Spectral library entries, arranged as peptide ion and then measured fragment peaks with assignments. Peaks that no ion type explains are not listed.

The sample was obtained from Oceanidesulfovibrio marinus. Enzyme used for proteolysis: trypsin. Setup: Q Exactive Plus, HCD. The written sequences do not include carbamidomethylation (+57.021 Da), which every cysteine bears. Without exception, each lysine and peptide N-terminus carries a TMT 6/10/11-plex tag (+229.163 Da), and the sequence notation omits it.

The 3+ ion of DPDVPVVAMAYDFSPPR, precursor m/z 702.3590
104.05 261 imm M
120.08 547 imm F
136.08 360 imm Y
158.09 343 y1-NH3
175.12 246 y1
230.17 704 intact tag
369.22 620 y3
456.26 211 y4
557.28 375 b3
603.32 423 y5
638.33 404 b4-H2O
656.34 999 b4
718.35 273 y6
852.47 533 b6
881.41 386 y7
952.45 363 y8
1083.49 243 y9
Probability correct: 0.99

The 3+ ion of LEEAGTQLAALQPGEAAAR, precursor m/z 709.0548
101.07 100 imm Q
175.12 517 y1
229.13 115 y2-NH3
230.17 232 intact tag
246.16 54 y2
336.18 119 y7²⁺
388.23 118 y4
391.20 55 y8-H2O²⁺
574.29 54 y6
601.34 73 b3
671.35 999 y7
729.40 161 b5
782.38 78 y8-NH3
799.41 256 y8
812.44 70 b6-H2O
830.45 104 b6
912.49 191 y9
958.50 367 b7
983.52 185 y10
1054.56 122 y11
1142.63 70 b9
1213.66 73 b10
Probability correct: 0.99

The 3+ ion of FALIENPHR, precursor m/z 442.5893
102.06 109 imm E
110.07 999 imm H
112.09 26 imm R-NH3
158.09 65 y1-NH3
175.12 345 y1
205.12 88 y3²⁺
230.17 179 intact tag
312.18 49 y2
341.15 27 internal ENP
377.24 48 b1
409.23 210 y3
448.28 238 b2
523.27 102 y4
533.36 40 a3
561.36 377 b3
634.31 27 y5-H2O
635.29 33 y5-NH3
652.32 116 y5
803.49 47 b5
Probability correct: 0.99

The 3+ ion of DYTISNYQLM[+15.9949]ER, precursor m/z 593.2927
102.06 279 imm E
136.08 999 imm Y
175.12 278 y1
230.17 343 intact tag
387.20 93 y3-CH4SO
451.20 171 y3
500.28 238 y4-CH4SO
508.26 197 b2
564.28 317 y4
591.30 202 b3-H2O
609.31 756 b3
628.34 198 y5-CH4SO
692.34 176 y5
722.39 280 b4
791.41 242 b5-H2O
809.42 109 b5
905.45 106 b6-H2O
923.47 145 b6
Probability correct: 0.99

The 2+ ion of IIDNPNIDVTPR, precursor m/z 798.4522
175.12 360 y1
230.17 709 intact tag
255.14 334 y2-NH3
272.17 199 y2
315.26 337 a1
343.25 539 b1
456.34 178 b2
472.29 999 y4
571.36 942 b3
685.41 328 b4
789.94 201 p-NH3²⁺
911.50 246 y8
1025.54 579 y9
1124.61 452 b8
1140.57 155 y10
1253.65 286 y11
Probability correct: 0.99

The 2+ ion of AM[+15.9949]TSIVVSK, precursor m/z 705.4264
230.17 106 intact tag
273.21 23 a1
301.21 36 b1
376.27 47 y1
448.24 10 b2
463.31 44 y2
562.38 37 y3
661.44 37 y4
673.43 999 p-CH4SO²⁺
685.41 10 b5-CH4SO
696.42 16 p-H2O²⁺
749.40 15 b5
774.53 11 y5
784.47 15 b6-CH4SO
848.48 17 b6
861.56 32 y6
883.54 12 b7-CH4SO
947.54 11 b7
962.60 14 y7
970.58 13 b8-CH4SO
Probability correct: 0.99